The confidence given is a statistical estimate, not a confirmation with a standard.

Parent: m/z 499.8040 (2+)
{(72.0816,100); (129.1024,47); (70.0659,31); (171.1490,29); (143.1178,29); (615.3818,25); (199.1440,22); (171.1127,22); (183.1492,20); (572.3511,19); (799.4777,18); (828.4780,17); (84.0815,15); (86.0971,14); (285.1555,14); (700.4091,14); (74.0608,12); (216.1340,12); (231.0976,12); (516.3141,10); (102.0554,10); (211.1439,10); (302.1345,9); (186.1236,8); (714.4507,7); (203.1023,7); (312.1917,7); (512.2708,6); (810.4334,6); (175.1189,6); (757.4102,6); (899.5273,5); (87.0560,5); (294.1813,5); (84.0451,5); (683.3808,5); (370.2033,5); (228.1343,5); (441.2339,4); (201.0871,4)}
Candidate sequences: {"VANVVEVLR": "confident"}
Mods: none
Elemental formula: C44H79N13O13
Calculated mass: 997.5920 Da
Mass error: +1.4 ppm
Explained intensity: 50%
Bond coverage: 6 of 8
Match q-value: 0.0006
Observed mass: 997.593 Da
Order not fixed by the main ion series: E6-L8
Marked peaks: y(1) = 175.12 | y(4) = 516.31 | y(5) = 615.38 | y(6) = 714.45 | y(8) = 899.53 | b(2) = 171.11 | b(3) = 285.16 | a(2) = 143.12 | internal VV-CO = 171.15 | internal VV = 199.14 | imm V = 72.08 | imm E-H2O = 84.05 | imm L/I = 86.10 | imm N = 87.06 | imm E = 102.06

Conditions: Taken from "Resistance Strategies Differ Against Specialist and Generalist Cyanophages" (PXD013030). enzyme=trypsin. Acquired on Q Exactive with HCD.